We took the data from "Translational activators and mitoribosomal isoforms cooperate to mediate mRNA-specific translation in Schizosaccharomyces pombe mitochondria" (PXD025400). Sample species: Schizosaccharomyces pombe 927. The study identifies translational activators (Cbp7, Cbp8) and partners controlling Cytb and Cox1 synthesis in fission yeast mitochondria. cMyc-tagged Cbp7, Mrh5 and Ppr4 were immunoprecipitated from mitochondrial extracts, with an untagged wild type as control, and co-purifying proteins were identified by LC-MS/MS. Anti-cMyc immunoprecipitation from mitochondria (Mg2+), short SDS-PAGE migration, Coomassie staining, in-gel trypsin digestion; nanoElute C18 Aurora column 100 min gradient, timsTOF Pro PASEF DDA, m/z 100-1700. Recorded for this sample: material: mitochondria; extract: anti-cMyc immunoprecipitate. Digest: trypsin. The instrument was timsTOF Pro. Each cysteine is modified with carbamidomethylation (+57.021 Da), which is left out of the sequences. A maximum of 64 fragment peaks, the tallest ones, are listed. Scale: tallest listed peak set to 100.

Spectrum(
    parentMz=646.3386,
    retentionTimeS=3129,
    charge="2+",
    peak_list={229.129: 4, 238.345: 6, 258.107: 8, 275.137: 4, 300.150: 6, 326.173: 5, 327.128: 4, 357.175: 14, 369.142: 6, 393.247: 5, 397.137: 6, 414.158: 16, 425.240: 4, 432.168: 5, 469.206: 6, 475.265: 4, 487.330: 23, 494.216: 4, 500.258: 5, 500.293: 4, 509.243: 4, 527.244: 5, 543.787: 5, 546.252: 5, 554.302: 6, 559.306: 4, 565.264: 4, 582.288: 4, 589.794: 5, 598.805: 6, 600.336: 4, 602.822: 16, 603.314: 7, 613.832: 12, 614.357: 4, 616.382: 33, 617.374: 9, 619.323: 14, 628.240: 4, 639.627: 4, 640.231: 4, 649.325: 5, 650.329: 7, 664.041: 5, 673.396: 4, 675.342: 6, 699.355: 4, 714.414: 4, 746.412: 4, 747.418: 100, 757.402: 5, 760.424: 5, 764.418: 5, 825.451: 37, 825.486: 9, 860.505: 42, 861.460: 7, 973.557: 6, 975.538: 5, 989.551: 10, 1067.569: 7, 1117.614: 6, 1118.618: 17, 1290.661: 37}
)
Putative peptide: SSGAEIMEAIRK [99%]
Elemental formula: C53H94N16O19S | Calculated monoisotopic mass: 1290.6602 Da | Mass error: +1.9 ppm | Backbone bonds with an ion: 7 of 11 | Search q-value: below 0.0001 | Source protein: ATP synthase subunit alpha, mitochondrial (atp1, P24487) | Protein's organism: Schizosaccharomyces pombe | Observed mass: 1290.663 Da | Order taken from the database: G3-A4, A9-K12
Identified fragments: y6 747.418, y7 860.505, y5 616.382, y4 487.330, y11++ 602.822, b5-H2O 414.158, y8 989.551, internal-GAE 258.107, y10 1117.614, b6-H2O 527.244, b5 432.168, y10++ 559.306